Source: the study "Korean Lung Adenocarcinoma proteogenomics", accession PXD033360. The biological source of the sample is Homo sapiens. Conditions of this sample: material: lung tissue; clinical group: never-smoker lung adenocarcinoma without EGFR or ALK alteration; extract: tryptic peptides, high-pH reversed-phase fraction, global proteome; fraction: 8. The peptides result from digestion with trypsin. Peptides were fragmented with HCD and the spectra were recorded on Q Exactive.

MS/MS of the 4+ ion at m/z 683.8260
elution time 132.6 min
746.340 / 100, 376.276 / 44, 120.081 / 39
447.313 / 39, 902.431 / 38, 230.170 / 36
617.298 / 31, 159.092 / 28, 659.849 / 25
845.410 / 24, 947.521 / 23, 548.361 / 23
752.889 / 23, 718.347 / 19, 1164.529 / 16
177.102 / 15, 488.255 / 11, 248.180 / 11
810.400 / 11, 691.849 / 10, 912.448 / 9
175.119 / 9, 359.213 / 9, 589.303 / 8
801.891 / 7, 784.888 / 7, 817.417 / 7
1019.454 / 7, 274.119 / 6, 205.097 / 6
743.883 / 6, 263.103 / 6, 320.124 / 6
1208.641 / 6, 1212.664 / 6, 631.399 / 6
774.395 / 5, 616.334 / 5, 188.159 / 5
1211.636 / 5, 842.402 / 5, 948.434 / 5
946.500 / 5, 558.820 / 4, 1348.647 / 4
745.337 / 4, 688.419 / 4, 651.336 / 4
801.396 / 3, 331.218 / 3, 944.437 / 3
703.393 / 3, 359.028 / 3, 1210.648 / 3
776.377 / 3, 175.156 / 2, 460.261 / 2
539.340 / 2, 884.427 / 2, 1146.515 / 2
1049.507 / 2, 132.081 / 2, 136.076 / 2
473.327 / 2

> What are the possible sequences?
(+229.16)-EEEEVGFDWSDRNTNM(+15.99)TAK(+229.16)
Certainty: 99%

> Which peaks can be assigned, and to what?
120.08: imm F
159.09: imm W
177.10: int(GF-CO)
205.10: int(GF)
230.17: intact tag
263.10: int(FD)
274.12: int(WS)
320.12: int(GFD)
331.22: a1
359.21: b1
376.28: y1
447.31: y2
460.26: a2
488.26: b2
548.36: y3
589.30: a3
617.30: b3
631.40: y4-CH4SO
659.85: y10-CH4SO^2+
691.85: y10^2+
718.35: a4
746.34: b4
752.89: y11-CH4SO^2+
776.38: y11-NH3^2+
784.89: y11^2+
810.40: y12-CH4SO^2+
817.42: a5
842.40: y12^2+
845.41: b5
884.43: b6-H2O
902.43: b6
1019.45: b15^2+
1049.51: b7
1146.52: b8-H2O
1164.53: b8

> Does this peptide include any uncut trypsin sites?
After R12; 1 in total.

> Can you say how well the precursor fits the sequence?
Using the theoretical m/z of 683.8273, one obtains an error of -1.9 ppm.

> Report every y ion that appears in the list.
y1, y2, y3, y10, y11 and y12.

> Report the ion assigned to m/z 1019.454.
m/z: 1019.454 | Ion: b15^2+ | Description: the first 15 residues (EEEEVGFDWSDRNTN), charge 2+